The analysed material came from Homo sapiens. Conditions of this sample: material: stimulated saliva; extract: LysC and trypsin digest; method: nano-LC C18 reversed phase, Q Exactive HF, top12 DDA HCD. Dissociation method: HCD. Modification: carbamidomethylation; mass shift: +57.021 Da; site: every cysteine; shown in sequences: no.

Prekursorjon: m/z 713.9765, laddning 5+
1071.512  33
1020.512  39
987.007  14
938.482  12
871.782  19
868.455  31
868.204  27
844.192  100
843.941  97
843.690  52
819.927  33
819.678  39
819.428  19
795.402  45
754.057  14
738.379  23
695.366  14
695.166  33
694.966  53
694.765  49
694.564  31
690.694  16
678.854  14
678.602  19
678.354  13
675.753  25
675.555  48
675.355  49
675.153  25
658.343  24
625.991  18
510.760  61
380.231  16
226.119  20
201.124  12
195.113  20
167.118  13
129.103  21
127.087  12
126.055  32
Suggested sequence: PPPPGKPQGPPQQGGNRPQGPPPPGKPQGPPPQGDK [probable, 90%]
Mods: none
Chemical formula: C158H245N49O46
Theoretical neutral mass: 3564.8338 Da
Precursor mass error: +3.4 ppm
Explained intensity: 54%
Observed mass: 3564.846 Da
Order not shown by the fragments: P3-P10, P11-Q13, G14-R17, P18-G20, P22-K26, P27-Q28, P30-K36
Peak annotations: 129.103 -> y1-18, 167.118 -> a2, 195.113 -> b2, 380.231 -> int. PPGK, 510.760 -> y10^2, 625.991 -> y19^3, 658.343 -> b20^3, 675.153 -> y34^5, 675.355 -> y34^5 13C, 675.555 -> y34^5 13C2, 675.753 -> y34^5 13C3, 690.694 -> b21^3, 694.564 -> y35^5, 694.765 -> y35^5 13C, 694.966 -> y35^5 13C2, 695.166 -> y35^5 13C3, 738.379 -> y7, 754.057 -> y23^3, 795.402 -> y8, 871.782 -> y26^3, 938.482 -> y19^2, 987.007 -> b20^2, 1020.512 -> y10